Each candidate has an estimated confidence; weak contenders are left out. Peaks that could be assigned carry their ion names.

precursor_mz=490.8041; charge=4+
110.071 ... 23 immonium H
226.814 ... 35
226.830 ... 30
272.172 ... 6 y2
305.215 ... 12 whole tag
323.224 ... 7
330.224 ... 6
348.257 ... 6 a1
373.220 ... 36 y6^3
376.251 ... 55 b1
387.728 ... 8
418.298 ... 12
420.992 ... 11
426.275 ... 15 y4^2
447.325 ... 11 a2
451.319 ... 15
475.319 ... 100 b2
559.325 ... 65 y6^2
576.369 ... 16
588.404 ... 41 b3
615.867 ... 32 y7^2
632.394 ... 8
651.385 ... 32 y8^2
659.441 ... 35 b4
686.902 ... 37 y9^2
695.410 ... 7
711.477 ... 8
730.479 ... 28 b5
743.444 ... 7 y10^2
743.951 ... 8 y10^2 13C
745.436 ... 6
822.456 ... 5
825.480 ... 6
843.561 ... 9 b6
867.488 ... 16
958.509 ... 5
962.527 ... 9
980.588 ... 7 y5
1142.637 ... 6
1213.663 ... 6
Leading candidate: (tmtpro)-AVIAAIHEFK(tmtpro)PR
Confidence: near certain
Theoretical neutral mass: 1959.1915 Da
Bonds covered: 9 of 11
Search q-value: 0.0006
Organism: Bdellovibrio bacteriovorus
Observed mass: 1959.187 Da

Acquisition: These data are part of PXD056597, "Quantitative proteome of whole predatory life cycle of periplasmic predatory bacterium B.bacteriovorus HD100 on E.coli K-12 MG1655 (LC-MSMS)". Source organism: Bdellovibrio bacteriovorus HD100. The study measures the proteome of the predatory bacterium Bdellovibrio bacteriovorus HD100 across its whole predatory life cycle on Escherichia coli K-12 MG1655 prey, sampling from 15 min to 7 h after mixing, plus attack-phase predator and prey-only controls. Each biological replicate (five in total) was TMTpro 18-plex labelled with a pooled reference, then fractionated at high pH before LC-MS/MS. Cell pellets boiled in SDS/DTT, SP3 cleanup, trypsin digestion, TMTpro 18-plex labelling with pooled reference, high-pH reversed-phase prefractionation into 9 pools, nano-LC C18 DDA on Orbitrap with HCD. Experimental condition: strain: HD100 and K-12 MG1655; material: cell pellet; genotype: wild type; medium: Ca/HEPES buffer. Enzymatic digestion was performed using trypsin. Which instrument? Orbitrap Fusion Lumos.